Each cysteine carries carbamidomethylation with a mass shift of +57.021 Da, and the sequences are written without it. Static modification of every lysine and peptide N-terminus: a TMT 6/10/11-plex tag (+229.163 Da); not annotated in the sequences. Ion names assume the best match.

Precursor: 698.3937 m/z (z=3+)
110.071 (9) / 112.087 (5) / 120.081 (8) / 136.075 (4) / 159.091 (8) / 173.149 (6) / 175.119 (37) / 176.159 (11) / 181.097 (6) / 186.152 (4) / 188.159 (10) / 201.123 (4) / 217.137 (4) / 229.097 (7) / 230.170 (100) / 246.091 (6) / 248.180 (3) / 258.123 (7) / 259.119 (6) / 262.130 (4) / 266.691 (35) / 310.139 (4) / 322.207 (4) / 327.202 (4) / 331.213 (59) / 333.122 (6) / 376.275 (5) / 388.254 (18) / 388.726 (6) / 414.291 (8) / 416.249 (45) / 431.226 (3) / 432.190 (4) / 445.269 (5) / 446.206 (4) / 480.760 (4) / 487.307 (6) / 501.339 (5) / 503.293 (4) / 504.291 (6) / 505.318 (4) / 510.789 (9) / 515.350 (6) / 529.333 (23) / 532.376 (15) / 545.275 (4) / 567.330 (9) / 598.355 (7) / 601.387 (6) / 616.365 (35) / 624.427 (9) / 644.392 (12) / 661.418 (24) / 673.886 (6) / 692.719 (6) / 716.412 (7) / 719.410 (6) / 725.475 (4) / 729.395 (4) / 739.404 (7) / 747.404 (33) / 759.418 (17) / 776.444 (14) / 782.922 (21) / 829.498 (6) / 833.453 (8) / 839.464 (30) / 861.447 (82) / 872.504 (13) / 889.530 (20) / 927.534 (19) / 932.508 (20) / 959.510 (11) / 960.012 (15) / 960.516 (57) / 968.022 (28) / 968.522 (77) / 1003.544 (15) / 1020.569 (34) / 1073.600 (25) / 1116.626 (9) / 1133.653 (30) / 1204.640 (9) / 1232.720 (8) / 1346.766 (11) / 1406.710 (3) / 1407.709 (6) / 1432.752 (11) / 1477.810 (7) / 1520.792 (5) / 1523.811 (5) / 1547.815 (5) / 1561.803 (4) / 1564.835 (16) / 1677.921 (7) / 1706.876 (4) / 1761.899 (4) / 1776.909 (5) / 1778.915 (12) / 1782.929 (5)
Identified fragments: 112.087 is imm R-NH3; 159.091 is imm W; 175.119 is y1; 201.123 is int LS; 230.170 is whole tag; 246.091 is int MN; 266.691 is y2++; 322.207 is y3-H2O++; 327.202 is int NVL; 331.213 is y3++; 333.122 is int SMN; 388.254 is a1; 388.726 is y4++; 416.249 is b1; 432.190 is int SMNV; 445.269 is y5++; 446.206 is int LSMN; 487.307 is int EK; 501.339 is a2; 510.789 is y6++; 515.350 is y2-NH3; 529.333 is b2; 532.376 is y2; 567.330 is y7++; 598.355 is b3-H2O; 616.365 is b3; 644.392 is y3-NH3; 661.418 is y3; 673.886 is y9++; 692.719 is precursor-NH3+++; 719.410 is a4; 729.395 is b4-H2O; 739.404 is y10++; 747.404 is b4; 759.418 is y4-NH3; 776.444 is y4; 782.922 is y11++; 833.453 is a5; 839.464 is y12++; 861.447 is b5; 872.504 is y5-NH3; 889.530 is y5; 960.516 is b6; 1003.544 is y6-NH3; 1020.569 is y6; 1073.600 is b7; 1116.626 is y7-NH3; 1133.653 is y7; 1204.640 is b8; 1232.720 is y8; 1346.766 is y9; 1432.752 is b10; 1477.810 is y10; 1547.815 is y11-NH3; 1561.803 is b11; 1564.835 is y11; 1677.921 is y12
Sequence: WLSMNVLMLDEKR
Match probability: 99%
Mods: only the fixed ones | Formula: C88[13C]8H159N21[15N]2O24S2 | Monoisotopic mass: 2092.1579 Da | Intensity explained: 73% | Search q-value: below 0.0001 | Organism: Mus musculus | Residues the ladder does not order: none

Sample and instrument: Sampled organism(s): Mus musculus. The digest was prepared with trypsin. The spectra come from Orbitrap Exploris 240, and fragmentation was by HCD.